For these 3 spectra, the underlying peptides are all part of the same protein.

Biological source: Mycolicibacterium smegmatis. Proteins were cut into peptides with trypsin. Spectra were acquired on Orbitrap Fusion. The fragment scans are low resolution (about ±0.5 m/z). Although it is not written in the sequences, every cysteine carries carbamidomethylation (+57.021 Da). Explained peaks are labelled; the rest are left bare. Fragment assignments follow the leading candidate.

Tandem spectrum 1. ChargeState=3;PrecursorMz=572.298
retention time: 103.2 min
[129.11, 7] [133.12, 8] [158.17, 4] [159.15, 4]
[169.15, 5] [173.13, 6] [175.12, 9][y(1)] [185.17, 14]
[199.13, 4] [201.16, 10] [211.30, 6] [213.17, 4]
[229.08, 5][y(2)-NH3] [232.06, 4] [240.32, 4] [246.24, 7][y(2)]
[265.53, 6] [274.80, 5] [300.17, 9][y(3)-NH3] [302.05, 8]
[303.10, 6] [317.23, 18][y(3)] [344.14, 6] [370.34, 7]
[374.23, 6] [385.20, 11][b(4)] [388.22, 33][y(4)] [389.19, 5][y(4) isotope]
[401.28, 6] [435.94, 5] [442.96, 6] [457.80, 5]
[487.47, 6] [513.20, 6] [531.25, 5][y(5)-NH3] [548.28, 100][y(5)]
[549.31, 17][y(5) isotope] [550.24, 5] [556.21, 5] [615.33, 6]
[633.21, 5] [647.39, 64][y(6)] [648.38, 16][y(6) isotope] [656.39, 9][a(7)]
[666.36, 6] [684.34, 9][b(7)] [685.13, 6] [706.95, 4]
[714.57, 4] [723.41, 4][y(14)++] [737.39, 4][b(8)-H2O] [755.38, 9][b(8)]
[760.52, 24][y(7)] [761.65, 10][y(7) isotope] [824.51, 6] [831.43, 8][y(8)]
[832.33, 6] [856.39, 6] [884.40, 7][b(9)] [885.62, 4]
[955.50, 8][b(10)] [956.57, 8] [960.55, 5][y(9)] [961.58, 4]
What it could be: {"LGVDEGLAEALVCAAAR": 0.99}

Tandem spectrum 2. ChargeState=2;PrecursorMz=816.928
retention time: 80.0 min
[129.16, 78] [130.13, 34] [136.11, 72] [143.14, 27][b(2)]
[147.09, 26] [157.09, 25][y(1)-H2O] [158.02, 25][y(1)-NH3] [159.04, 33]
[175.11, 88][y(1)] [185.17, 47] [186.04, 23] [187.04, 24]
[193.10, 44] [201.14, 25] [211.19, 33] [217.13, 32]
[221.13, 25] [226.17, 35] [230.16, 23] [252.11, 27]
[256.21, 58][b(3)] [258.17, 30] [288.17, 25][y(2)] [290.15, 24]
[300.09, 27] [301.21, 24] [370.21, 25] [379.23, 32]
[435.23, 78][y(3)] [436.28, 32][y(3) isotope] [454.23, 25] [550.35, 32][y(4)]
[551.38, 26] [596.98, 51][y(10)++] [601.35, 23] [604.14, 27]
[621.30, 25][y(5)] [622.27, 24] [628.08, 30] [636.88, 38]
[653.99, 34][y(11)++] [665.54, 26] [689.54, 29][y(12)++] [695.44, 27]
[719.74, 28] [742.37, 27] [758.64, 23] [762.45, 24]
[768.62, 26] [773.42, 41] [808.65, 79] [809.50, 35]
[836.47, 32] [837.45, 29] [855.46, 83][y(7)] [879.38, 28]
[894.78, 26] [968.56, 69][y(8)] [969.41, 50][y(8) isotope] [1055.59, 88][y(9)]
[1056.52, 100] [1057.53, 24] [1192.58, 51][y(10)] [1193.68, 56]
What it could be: {"AALANHSLSFADFLR": 0.99}

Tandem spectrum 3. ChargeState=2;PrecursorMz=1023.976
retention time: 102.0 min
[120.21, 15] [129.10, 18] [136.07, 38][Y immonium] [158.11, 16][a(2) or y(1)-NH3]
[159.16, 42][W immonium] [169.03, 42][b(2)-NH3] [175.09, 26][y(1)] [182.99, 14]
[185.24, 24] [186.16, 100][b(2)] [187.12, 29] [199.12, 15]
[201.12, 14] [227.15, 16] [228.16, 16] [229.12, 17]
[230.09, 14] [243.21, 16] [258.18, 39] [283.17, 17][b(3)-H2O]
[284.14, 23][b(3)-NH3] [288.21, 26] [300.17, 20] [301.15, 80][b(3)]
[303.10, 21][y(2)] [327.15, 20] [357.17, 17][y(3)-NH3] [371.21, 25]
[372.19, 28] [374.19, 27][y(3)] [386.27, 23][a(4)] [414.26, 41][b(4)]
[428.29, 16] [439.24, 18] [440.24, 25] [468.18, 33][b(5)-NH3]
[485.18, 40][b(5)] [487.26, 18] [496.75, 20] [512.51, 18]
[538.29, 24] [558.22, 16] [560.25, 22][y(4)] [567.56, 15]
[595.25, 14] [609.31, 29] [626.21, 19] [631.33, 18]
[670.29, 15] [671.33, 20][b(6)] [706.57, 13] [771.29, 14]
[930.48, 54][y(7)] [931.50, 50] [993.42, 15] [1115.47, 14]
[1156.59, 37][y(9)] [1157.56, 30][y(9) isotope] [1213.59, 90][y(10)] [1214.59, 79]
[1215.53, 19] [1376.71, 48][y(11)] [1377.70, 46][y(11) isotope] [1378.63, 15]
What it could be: {"NADIAWYGPEPSWWAQR": 0.99}

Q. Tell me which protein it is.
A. NUDIX hydrolase (MSMEI_1017, I7FIX8).

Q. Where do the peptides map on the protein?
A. NADIAWYGPEPSWWAQR (59-75), LGVDEGLAEALVCAAAR (76-92), AALANHSLSFADFLR (126-140).

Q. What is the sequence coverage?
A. Sequence coverage is 18% (49 of 273 residues).